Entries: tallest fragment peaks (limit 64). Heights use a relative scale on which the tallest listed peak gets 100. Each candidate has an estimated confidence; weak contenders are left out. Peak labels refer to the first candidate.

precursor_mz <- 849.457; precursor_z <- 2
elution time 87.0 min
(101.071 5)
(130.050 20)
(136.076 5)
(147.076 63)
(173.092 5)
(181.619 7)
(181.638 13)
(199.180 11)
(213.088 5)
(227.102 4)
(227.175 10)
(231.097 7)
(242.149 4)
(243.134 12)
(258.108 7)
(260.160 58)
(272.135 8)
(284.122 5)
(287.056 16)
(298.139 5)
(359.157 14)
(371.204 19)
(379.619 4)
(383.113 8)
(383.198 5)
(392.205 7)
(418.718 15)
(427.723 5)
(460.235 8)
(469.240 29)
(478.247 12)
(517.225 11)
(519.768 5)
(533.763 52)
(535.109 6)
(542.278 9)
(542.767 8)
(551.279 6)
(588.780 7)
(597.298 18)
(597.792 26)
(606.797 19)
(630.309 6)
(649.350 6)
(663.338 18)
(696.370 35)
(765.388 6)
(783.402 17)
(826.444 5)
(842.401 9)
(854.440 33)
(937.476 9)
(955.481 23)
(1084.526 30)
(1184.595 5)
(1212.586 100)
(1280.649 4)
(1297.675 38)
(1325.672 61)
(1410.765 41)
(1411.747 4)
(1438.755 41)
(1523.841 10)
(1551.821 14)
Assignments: imm Q = 101.071 | y1-NH3 = 130.050 | y1 = 147.076 | int(AT) = 173.092 | int(II-CO) = 199.180 | int(TE-H2O) = 213.088 | int(PE) = 227.102 | int(II) = 227.175 | int(TE) = 231.097 | y2-H2O = 242.149 | y2-NH3 = 243.134 | int(EQ) = 258.108 | y2 = 260.160 | b2 = 272.135 | int(TEQ) = 359.157 | b3 = 371.204 | b7-H2O++ = 383.198 | b7++ = 392.205 | b8-H2O++ = 418.718 | b8++ = 427.723 | b9-H2O++ = 469.240 | b9++ = 478.247 | b10-H2O++ = 533.763 | b10++ = 542.767 | b5 = 597.298 | b11-H2O++ = 597.792 | b11++ = 606.797 | b12++ = 663.338 | b6 = 696.370 | b7-H2O = 765.388 | b7 = 783.402 | a8 = 826.444 | b8 = 854.440 | b9-H2O = 937.476 | b9 = 955.481 | b10 = 1084.526 | a11 = 1184.595 | b11 = 1212.586 | a12 = 1297.675 | b12 = 1325.672 | a13 = 1410.765 | b13 = 1438.755 | a14 = 1523.841 | b14 = 1551.821
Call: RDVPEVSATEQIILQ
Certainty: 0.99
Other possibilities: n/a
Protein's organism: Arabidopsis thaliana
Observed mass: 1696.899 Da

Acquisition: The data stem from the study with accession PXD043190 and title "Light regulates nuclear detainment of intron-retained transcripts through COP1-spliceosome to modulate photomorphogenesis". The sample under study is from Arabidopsis thaliana. Experimental condition: genotype: DCS2 overexpression (YFP tag); treatment: immunoprecipitation bait DCS2 (YFP tag). Digest: trypsin. Peptides were fragmented with HCD and the spectra were recorded on Orbitrap Fusion.